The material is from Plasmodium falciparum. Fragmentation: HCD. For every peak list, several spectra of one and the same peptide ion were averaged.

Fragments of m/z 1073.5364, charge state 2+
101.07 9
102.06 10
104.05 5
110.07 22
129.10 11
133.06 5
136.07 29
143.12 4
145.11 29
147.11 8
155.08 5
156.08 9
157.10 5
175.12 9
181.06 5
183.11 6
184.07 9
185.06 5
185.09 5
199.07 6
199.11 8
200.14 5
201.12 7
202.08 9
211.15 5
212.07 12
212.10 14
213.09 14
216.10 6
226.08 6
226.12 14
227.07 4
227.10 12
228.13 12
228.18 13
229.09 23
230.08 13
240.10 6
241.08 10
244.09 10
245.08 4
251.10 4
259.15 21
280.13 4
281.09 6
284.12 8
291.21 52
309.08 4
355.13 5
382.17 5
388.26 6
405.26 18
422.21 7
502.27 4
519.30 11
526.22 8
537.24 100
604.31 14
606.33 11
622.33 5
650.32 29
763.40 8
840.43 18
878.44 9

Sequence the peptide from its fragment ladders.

The neutral mass is 2145.058 Da for the 2+ precursor at m/z 1073.5364.

y series, read from the C-terminus, beginning at water plus a proton (19.018):
y1 291.21: +272.19 = K(+144.10)
y2 405.26: +114.05 = N
y3 519.30: +114.04 = N
y4 606.33: +87.03 = S
y6 840.43: +234.10 = possibly A + Y, or F + S, or H + P (order not shown)
From the final y ion to the full peptide (MH+): 1305.64 = a stretch of undetermined residues

b ladder as read from the N-terminus, with a proton (1.007) as the base:
b1 259.15: +258.14 = N with the terminal +144.10
b2 422.21: +163.06 = Y
b3 537.24: +115.03 = D
b4 650.32: +113.08 = L/I
b5 763.40: +113.08 = L/I
b6 878.44: +115.04 = D

Given the precursor mass, the b ion at 878.44 and the y ion at 840.43 break bonds that are 428.20 apart: a stretch of undetermined residues

Together the steps give [iTRAQ4plex]-NYDLLD(428.20 Da)(234.10 Da)SNNK[iTRAQ4plex], with each open stretch written as its mass. Read L as L or I.

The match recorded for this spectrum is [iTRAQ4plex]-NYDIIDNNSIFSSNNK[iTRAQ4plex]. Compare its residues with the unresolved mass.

NNSI weighs 428.202, for the gap of 428.20.
FS weighs 234.100, for the gap of 234.10.
Total: 2145.058 Da calculated, 2145.058 Da from the precursor.

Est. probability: 0.99
Annotated peaks: 136.07 is immonium Y, 145.11 is whole tag, 183.11 is int. SI-H2O, 184.07 is int. NS-H2O, 201.12 is int. SI, 202.08 is int. NS, 229.09 is int. NN, 230.08 is int. DN, 259.15 is b1, 291.21 is y1, 405.26 is y2, 422.21 is b2, 502.27 is y3-NH3, 519.30 is y3, 537.24 is b3, 606.33 is y4, 622.33 is a4, 650.32 is b4, 763.40 is b5, 840.43 is y6, 878.44 is b6